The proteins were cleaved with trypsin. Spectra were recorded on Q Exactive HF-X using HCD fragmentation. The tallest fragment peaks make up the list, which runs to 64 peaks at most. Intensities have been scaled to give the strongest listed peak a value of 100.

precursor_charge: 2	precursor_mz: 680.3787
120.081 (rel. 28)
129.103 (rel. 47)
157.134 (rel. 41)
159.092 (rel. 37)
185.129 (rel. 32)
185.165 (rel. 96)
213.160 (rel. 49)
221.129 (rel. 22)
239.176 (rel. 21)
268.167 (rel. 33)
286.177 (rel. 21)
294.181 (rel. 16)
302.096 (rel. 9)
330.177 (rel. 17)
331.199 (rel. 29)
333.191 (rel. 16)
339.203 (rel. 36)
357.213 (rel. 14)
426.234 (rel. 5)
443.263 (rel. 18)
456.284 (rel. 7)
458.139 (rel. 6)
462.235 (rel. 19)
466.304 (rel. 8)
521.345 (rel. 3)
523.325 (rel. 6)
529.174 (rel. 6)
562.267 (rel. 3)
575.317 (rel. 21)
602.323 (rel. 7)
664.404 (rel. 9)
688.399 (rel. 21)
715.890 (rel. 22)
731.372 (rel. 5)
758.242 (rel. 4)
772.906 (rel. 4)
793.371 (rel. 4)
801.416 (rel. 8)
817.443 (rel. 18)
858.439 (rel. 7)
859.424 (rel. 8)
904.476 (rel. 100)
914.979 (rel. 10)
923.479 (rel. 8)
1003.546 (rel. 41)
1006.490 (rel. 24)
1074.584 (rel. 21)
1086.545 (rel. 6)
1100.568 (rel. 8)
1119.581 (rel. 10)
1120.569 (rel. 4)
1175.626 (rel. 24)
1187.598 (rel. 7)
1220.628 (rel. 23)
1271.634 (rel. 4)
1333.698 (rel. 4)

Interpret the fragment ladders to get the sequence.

The 2+ precursor ion, m/z 680.3787, has neutral mass 1358.743 Da.

The y series goes from the C-terminus, and its starting value is water plus a proton (19.018):
y? 333.191: +314.173 = a gap (could be K + W, in either order)
y? 462.235: +129.044 = E
y? 575.317: +113.082 = L/I
y? 688.399: +113.082 = L/I
y? 817.443: +129.044 = E
y? 904.476: +87.033 = S
y? 1003.546: +99.070 = V
y? 1074.584: +71.038 = A
y? 1175.626: +101.042 = T
The last y ion falls 184.12 short of MH+, which corresponds to a gap (could be A + L/I, in either order)

b ions read from the N-terminal end; the starting point is a proton (1.007):
b2 185.129: +184.122 = a gap (could be A + L/I, in either order)
b3 286.177: +101.048 = T
b4 357.213: +71.036 = A
b5 456.284: +99.071 = V

These steps get as far as [184.122]TAVSELLE[314.173], leaving the gaps open. Any L could be I.

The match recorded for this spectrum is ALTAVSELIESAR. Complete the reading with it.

AL weighs 184.121, for the gap of 184.122.
SAR weighs 314.170, for the gap of 314.173.
Total: 1358.741 Da calculated, 1358.743 Da from the precursor.

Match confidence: 0.99
Annotation: 157.134: a2, 185.129: b2, 268.167: b3-18, 286.177: b3, 333.191: y3, 339.203: b4-18, 357.213: b4, 456.284: b5, 462.235: y4, 575.317: y5, 688.399: y6, 817.443: y7, 904.476: y8, 1003.546: y9, 1074.584: y10, 1175.626: y11